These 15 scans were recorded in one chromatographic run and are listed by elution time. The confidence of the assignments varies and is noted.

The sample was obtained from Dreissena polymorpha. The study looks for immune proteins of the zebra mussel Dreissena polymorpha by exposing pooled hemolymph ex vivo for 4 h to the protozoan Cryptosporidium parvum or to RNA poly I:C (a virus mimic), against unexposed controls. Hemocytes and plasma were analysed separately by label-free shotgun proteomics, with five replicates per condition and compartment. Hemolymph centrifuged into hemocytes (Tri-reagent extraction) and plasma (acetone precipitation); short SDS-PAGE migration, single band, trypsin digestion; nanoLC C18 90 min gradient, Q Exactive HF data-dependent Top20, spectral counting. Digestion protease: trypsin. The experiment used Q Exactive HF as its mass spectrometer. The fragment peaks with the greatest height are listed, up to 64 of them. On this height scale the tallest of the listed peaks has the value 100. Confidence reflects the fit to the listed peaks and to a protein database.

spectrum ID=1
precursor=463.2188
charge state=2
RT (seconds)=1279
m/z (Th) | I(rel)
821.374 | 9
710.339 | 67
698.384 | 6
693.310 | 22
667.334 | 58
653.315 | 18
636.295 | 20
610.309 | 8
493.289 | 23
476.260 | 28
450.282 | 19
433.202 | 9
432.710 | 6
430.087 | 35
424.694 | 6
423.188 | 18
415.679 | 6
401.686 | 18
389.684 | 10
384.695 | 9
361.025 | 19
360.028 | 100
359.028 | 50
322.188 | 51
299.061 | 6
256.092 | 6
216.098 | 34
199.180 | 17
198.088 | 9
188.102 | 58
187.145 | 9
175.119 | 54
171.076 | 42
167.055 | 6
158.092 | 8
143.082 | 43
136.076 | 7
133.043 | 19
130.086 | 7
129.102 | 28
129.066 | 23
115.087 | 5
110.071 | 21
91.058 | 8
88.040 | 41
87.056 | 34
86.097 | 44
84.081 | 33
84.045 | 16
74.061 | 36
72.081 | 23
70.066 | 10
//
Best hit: NTGC[+57.0215]K[+43.0058]FR 0.90
Monoisotopic mass: 924.4236 Da | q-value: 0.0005
Marked peaks:
  710.339 y5+
  188.102 a2+
  175.119 y1+
  322.188 y2+
  74.061 T immonium
  87.056 a1+
  216.098 b2+
  476.260 y3-NH3+
  493.289 y3+
  693.310 y5-NH3+
  636.295 y4-NH3+
  133.043 C(cam) immonium
  653.315 y4+
  198.088 b2-H2O+
  158.092 y1-NH3+
  256.092 b3-NH3+

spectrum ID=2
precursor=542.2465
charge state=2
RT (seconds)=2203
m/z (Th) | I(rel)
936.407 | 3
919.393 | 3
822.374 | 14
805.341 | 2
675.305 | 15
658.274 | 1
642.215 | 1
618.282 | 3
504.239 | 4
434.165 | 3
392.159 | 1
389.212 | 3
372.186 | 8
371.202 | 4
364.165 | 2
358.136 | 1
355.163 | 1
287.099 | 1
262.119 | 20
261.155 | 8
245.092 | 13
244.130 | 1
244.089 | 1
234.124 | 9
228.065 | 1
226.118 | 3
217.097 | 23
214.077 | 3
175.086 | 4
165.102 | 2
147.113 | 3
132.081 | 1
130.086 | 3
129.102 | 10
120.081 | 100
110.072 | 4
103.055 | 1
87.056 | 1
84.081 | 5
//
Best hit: FNFGNDQNK 0.75
Marked peaks:
  120.081 F immonium
  262.119 b2+
  675.305 y6+
  822.374 y7+
  245.092 b2-NH3+
  129.102 y1-H2O+
  234.124 a2+
  261.155 y2+
  372.186 y3-NH3+
  84.081 K-NH3 immonium
  504.239 y4+
  371.202 y3-H2O+
  618.282 y5+
  919.393 y8-NH3+
  936.407 y8+
  389.212 y3+
  434.165 internal-FGND
  147.113 y1+
  130.086 y1-NH3+
  358.136 internal-NDQ
  87.056 N immonium
  658.274 y6-NH3+
  244.130 y2-NH3+
  287.099 internal-GND
  392.159 b3-NH3+

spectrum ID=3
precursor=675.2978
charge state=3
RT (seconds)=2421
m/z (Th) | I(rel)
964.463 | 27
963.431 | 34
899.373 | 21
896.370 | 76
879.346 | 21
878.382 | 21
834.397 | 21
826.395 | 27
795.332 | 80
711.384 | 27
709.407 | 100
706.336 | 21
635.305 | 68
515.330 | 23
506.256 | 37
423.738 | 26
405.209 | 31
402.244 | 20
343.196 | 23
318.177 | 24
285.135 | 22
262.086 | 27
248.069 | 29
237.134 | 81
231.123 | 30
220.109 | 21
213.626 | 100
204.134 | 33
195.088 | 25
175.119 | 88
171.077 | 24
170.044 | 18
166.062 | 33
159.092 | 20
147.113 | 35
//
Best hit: KVDDTFAGEYTC[+57.0215]ETSNGK at M+2 0.99
Monoisotopic mass: 2020.8684 Da | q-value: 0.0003
Marked peaks:
  795.332 y7+
  896.370 y8+
  635.305 y6+
  506.256 y5+
  147.113 y1+
  963.431 b9+
  204.134 y2+
  405.209 y4+
  318.177 y3+
  343.196 b3+
  878.382 y8-H2O+
  879.346 y8-NH3+
  834.397 b8+
  706.336 b6+

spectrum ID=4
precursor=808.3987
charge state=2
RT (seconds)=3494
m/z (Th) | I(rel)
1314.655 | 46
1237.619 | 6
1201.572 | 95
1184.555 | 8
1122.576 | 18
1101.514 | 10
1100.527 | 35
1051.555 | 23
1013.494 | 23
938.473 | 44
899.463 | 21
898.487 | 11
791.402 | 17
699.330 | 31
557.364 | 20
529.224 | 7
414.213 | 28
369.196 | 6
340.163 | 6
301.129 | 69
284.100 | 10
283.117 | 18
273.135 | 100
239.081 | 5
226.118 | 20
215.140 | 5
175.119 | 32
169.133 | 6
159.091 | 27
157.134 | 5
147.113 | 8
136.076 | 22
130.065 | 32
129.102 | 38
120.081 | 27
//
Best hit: NWITSNSLGLC[+57.0215]GHR at M+1 0.99
Monoisotopic mass: 1613.7733 Da | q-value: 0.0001
Marked peaks:
  273.135 a2+
  1201.572 y11+
  301.129 b2+
  1314.655 y12+
  1100.527 y10+
  175.119 y1+
  699.330 y6+
  414.213 b3+
  159.091 W immonium
  1013.494 y9+
  283.117 b2-H2O+
  284.100 b2-NH3+
  1184.555 y11-NH3+
  529.224 y4+
  369.196 y3+
  215.140 internal-IT

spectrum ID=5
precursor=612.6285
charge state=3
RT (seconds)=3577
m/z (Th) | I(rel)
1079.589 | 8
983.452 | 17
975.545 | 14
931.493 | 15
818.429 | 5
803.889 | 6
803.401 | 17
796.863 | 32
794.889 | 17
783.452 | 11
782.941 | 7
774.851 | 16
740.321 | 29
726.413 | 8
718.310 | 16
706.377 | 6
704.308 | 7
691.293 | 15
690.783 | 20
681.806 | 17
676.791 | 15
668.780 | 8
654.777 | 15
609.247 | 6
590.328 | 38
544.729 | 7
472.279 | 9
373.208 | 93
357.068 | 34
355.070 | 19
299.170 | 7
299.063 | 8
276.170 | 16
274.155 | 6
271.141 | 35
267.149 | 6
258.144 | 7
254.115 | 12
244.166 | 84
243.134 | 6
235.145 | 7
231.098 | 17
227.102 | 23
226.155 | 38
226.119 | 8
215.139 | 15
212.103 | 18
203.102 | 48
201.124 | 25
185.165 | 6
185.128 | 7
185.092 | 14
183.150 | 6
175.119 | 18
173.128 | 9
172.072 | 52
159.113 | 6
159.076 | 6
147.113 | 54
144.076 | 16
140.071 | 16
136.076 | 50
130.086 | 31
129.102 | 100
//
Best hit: TETQTFKVDEYVLPK with a calcium ion in place of two protons (+37.947 Da) (unlocalised) 0.90
Marked peaks:
  129.102 y1-H2O+
  244.166 y2+
  147.113 y1+
  136.076 Y immonium
  203.102 a2+
  226.155 y2-H2O+
  796.863 b13++
  130.086 y1-NH3+
  740.321 b12++
  690.783 b11++
  794.889 y13-NH3++
  983.452 y8-NH3+
  803.401 y13++
  231.098 b2+
  691.293 b6-NH3+
  544.729 b9++
  609.247 b10++

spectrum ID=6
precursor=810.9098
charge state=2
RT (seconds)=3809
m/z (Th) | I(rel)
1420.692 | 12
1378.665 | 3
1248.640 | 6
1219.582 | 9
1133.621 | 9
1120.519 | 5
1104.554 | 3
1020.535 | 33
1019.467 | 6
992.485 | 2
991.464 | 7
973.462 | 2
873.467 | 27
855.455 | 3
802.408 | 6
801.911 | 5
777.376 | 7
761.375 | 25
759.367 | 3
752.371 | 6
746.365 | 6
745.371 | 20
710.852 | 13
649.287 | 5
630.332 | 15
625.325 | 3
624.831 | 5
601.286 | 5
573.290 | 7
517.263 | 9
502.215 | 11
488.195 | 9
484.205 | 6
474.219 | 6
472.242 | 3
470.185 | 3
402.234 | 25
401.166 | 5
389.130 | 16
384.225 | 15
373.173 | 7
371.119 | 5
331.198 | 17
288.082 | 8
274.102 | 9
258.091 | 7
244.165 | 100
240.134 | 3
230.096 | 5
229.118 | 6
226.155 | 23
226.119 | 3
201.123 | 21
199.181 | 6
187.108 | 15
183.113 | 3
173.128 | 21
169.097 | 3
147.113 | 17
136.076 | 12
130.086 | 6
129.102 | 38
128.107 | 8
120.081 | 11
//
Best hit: VTGDDLFKDIDASPK 0.75
Marked peaks:
  244.165 y2+
  129.102 y1-H2O+
  1020.535 y9+
  873.467 y8+
  761.375 y14++
  402.234 y4+
  226.155 y2-H2O+
  201.123 b2+
  173.128 a2+
  745.371 y7+
  147.113 y1+
  331.198 y3+
  389.130 internal-TGDD
  384.225 y4-H2O+
  710.852 y13++
  1420.692 y13+
  120.081 F immonium
  1133.621 y10+
  274.102 internal-TGD
  517.263 y5+
  488.195 b5+
  1219.582 b11+
  288.082 internal-GDD
  373.173 b4+
  573.290 a6+
  991.464 b9+
  802.408 precursor-H2O++ isotope
  130.086 y1-NH3+
  1248.640 y11+
  752.371 y14-H2O++
  229.118 internal-DL
  601.286 b6+
  801.911 precursor-H2O++
  401.166 internal-GDDL
  624.831 y11++
  183.113 b2-H2O+
  470.185 b5-H2O+
  472.242 internal-KDID
  1104.554 b10+
  240.134 b3-H2O+
  855.455 y8-H2O+
  973.462 b9-H2O+

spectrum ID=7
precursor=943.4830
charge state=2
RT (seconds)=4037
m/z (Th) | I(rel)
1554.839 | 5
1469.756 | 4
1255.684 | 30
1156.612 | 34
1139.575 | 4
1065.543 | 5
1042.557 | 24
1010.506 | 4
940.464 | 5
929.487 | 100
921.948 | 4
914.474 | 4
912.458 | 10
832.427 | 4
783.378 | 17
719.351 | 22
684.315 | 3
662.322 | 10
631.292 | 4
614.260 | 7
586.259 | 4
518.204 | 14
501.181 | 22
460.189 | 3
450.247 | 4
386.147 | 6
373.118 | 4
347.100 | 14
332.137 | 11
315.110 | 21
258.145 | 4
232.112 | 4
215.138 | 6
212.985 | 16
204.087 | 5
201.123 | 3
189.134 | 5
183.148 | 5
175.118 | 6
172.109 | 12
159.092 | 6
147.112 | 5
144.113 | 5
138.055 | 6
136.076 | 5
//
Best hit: K[+43.0058]C[+57.0215]ADIVNLPLGC[+57.0215]QQVK 0.65 or [+43.0058]-KC[+57.0215]ADIVNLPLGC[+57.0215]QQVK 0.25
Too few site-determining ions to place the modification firmly.
Marked peaks (top candidate):
  929.487 y8+
  1156.612 y10+
  1255.684 y11+
  1042.557 y9+
  501.181 b4-NH3+
  719.351 y6+
  315.110 b2-NH3+
  347.100 internal-C[+57.0215]AD
  518.204 b4+
  332.137 b2+
  912.458 y8-NH3+
  662.322 y5+
  614.260 b5-NH3+
  386.147 b3-NH3+
  147.112 y1+
  144.113 a1+
  940.464 b8-NH3+
  1554.839 y14+
  1139.575 y10-NH3+
  832.427 y7+
  631.292 b5+
  684.315 b12-NH3++
  460.189 internal-C[+57.0215]ADI

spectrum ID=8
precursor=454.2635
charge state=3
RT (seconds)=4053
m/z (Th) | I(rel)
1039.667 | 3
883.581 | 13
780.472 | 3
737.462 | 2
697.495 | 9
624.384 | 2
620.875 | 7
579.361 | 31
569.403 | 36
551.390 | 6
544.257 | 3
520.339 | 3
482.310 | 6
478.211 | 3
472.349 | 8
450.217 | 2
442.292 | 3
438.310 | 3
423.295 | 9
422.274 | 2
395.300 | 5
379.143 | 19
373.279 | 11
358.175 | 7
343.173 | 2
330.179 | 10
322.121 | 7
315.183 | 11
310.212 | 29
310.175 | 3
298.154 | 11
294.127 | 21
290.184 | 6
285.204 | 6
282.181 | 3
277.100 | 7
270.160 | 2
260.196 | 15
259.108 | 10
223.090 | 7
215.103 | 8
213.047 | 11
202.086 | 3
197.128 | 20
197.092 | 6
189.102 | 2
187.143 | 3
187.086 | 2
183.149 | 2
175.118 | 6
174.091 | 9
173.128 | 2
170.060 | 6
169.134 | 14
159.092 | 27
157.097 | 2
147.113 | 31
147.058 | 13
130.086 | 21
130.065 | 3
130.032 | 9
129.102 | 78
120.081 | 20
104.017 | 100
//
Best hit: C[+71.0371]FGVWKPVLLK 0.70
Marked peaks:
  129.102 y1-H2O+
  569.403 y5+
  147.113 y1+
  310.212 internal-PVL
  159.092 W immonium
  130.086 y1-NH3+
  294.127 a2+
  120.081 F immonium
  379.143 b3+
  260.196 y2+
  147.058 a1+
  883.581 y7+
  373.279 y3+
  423.295 internal-PVLL
  697.495 y6+
  472.349 y4+
  322.121 b2+
  285.204 y5++
  438.310 internal-KPVL
  478.211 b4+
  187.143 y3++
  442.292 y7++
  520.339 y9++
  1039.667 y9+
  450.217 a4+

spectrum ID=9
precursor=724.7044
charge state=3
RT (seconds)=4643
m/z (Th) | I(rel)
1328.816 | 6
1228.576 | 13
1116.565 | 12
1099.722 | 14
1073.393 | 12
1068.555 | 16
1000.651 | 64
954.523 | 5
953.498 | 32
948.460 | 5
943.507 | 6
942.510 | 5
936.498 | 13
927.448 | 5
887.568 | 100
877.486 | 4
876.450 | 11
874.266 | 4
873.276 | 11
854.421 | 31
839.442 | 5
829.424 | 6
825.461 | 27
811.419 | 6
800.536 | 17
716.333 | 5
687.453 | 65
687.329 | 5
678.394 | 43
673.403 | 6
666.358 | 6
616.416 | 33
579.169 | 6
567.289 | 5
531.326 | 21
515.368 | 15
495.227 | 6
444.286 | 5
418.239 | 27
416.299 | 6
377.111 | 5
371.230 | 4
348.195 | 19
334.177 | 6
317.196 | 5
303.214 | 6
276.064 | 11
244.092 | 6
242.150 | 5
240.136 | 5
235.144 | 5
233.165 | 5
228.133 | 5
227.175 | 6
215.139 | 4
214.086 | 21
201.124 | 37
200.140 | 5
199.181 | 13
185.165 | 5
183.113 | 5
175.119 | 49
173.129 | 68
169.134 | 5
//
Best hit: SLFM[+15.9949]SDMN[+0.9840]DVKSIATVIKR 0.90
Monoisotopic mass: 2171.0966 Da
Marked peaks:
  887.568 y8+
  173.129 a2+
  687.453 y6+
  175.119 y1+
  201.124 b2+
  616.416 y5+
  348.195 b3+
  800.536 y7+
  515.368 y4+
  416.299 y3+
  303.214 y2+
  495.227 b4+
  183.113 b2-H2O+
  200.140 y3-NH3++
  839.442 y15++
  444.286 y8++

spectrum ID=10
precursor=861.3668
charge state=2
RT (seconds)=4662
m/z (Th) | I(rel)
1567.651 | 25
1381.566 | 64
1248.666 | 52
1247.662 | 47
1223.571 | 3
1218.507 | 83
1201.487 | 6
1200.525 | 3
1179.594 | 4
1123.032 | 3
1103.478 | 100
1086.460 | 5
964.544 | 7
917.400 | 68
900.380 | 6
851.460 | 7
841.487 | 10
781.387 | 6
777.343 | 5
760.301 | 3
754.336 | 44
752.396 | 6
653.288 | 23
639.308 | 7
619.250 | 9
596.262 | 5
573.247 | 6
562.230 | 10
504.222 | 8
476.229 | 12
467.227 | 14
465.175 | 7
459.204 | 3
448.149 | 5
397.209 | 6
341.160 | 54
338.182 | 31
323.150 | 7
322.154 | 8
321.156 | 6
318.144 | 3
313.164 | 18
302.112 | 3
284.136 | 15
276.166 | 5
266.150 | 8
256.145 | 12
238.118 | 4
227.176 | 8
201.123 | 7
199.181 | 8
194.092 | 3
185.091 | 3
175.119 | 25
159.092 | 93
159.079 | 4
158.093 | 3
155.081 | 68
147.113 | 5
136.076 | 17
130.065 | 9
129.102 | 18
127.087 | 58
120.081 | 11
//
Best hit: unknown

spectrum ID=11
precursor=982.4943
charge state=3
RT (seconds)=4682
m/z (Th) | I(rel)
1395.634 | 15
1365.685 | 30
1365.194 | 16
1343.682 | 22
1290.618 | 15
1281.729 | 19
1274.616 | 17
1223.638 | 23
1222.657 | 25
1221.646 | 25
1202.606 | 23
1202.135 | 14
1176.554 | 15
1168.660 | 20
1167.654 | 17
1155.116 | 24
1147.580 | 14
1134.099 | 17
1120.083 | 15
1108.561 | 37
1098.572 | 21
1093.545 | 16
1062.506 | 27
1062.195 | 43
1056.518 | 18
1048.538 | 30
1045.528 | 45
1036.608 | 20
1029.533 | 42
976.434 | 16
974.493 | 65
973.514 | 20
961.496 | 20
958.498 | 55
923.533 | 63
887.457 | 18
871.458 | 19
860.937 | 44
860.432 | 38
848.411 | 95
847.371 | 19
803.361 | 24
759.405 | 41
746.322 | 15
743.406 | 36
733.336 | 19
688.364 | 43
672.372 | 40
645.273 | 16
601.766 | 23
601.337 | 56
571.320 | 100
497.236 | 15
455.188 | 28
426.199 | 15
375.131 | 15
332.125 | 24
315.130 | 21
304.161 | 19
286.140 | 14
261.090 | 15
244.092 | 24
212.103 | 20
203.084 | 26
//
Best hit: TPFGQQQYDHVYASVIFLPETSATSR at M+3 0.60
Marked peaks:
  848.411 y8+
  1108.561 y10+
  1222.657 y11+ isotope
  1221.646 y11+
  601.766 b10++
  961.496 y9+
  1290.618 b23++

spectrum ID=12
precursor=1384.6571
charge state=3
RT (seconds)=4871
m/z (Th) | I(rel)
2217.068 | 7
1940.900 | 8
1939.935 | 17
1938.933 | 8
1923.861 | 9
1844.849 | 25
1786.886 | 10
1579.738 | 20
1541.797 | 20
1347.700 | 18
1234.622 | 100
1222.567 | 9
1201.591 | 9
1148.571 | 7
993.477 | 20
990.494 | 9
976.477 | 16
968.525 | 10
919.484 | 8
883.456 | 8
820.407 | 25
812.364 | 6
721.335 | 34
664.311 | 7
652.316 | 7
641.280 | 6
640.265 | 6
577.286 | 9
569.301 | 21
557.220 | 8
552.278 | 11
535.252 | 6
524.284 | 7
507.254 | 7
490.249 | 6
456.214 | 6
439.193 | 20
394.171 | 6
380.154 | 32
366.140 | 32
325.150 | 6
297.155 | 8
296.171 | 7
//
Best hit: ANGVNIYNFPTDDQTVADTNNVMNGHLPFAVVGSSDEVK at M+2 0.25 or ANGVNIYNFPTDDQTVADTNNVMN[+0.9840]GHLPFAVVGSSDEVK at M+1 0.25 or ANGVNIYNFPTDDQTVADTN[+0.9840]NVMNGHLPFAVVGSSDEVK at M+1 0.20 or ANGVNIYNFPTDDQTVADTNN[+0.9840]VMNGHLPFAVVGSSDEVK at M+1 0.15
The 1 Da shift has two readings: isotope or deamidation.
Marked peaks (top candidate):
  1234.622 y12+
  721.335 y7+
  820.407 y8+
  569.301 b6+
  993.477 b9+
  439.193 b5-NH3+
  1541.797 y15+
  1347.700 y13+
  552.278 b6-NH3+
  1786.886 y17+
  990.494 y10+
  577.286 y5+
  919.484 y9+
  557.220 internal-PTDDQ
  664.311 y6+
  325.150 b4-NH3+
  456.214 b5+
  490.249 y4+

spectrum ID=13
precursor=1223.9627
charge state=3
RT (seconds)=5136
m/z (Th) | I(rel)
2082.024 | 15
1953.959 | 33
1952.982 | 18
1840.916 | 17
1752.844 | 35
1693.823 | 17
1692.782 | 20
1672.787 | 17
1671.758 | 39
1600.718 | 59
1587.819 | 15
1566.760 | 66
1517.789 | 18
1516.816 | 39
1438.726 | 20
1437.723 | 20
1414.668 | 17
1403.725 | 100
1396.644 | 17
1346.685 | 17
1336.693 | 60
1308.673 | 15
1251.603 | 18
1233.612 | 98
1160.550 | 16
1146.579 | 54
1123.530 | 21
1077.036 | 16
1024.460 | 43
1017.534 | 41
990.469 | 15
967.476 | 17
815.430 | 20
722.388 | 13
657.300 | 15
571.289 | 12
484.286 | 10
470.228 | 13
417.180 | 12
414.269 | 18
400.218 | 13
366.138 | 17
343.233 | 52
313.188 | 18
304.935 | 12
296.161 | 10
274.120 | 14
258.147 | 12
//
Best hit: GITTDLTYRDSITEWSIQAIGISETTGAC[+57.0215]IAVPK at M+2 0.90
Monoisotopic mass: 3666.8451 Da | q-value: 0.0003
Marked peaks:
  1403.725 y14+
  1233.612 y12+
  1566.760 b14+
  1336.693 b12+
  1146.579 y11+
  343.233 y3+
  1017.534 y10+
  1516.816 y15+
  1752.844 b15+
  815.430 y8+
  1438.726 b13+ isotope
  1437.723 b13+
  1952.982 b17+
  313.188 internal-IQA
  414.269 y4+
  1346.685 y13+
  1587.819 y16+
  1308.673 a12+
  274.120 internal-WS
  400.218 internal-SIQA
  470.228 b5-H2O+
  258.147 internal-GIS

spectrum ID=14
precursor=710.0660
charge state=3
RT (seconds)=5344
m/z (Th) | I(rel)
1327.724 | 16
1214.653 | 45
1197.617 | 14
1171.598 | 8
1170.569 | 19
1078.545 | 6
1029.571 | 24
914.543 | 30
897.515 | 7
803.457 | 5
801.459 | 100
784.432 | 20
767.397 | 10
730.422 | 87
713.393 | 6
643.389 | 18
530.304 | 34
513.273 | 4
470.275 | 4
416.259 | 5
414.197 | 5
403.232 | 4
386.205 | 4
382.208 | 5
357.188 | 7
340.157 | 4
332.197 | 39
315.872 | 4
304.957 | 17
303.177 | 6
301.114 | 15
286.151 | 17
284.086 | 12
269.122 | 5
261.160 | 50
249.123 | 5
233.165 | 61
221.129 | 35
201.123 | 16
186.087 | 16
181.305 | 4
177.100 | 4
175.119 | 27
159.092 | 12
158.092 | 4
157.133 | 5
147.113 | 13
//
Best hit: LFALANK[+43.0058]IGQDLASLNIQR 0.90
Monoisotopic mass: 2127.1800 Da | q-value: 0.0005
Marked peaks:
  801.459 b7+
  730.422 y6+
  233.165 a2+
  261.160 b2+
  1214.653 b11+
  332.197 b3+
  530.304 y4+
  914.543 b8+
  175.119 y1+
  1029.571 y9+
  784.432 b7-NH3+
  643.389 y5+
  286.151 y2-NH3+
  1327.724 b12+
  186.087 internal-AN
  201.123 internal-SL
  301.114 internal-GQD
  1197.617 b11-NH3+
  357.188 internal-ANK[+43.0058]
  897.515 b8-NH3+
  303.177 y2+
  713.393 y6-NH3+
  414.197 internal-IGQD
  416.259 y3+
  513.273 y4-NH3+
  470.275 internal-LANK[+43.0058]
  403.232 internal-FALA
  158.092 y1-NH3+
  386.205 internal-ASLN

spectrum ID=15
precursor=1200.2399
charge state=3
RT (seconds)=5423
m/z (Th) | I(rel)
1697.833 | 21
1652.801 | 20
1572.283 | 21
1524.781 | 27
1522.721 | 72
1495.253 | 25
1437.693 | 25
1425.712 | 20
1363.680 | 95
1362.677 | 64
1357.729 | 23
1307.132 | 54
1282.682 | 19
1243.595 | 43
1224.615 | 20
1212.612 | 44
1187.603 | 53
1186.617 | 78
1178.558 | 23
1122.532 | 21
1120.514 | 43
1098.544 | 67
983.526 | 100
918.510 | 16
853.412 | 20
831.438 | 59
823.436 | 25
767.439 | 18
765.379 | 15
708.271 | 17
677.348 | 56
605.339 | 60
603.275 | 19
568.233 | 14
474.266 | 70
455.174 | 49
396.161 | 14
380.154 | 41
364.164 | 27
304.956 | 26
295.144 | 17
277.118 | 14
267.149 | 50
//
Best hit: FFC[+57.0215]VGNFIQEIETC[+57.0215]RGDVGGVYMAELPYLGR at M+1 0.90
Monoisotopic mass: 3596.6891 Da | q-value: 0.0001
Marked peaks:
  1363.680 y24++
  1522.721 y27++
  605.339 y5+
  1307.132 y23++
  267.149 a2+
  455.174 b3+
  1212.612 y10+
  1524.781 y14+
  1178.558 y21++
  1572.283 y28++
  1425.712 y13+
  708.271 b6-NH3+
  295.144 b2+
  918.510 y8+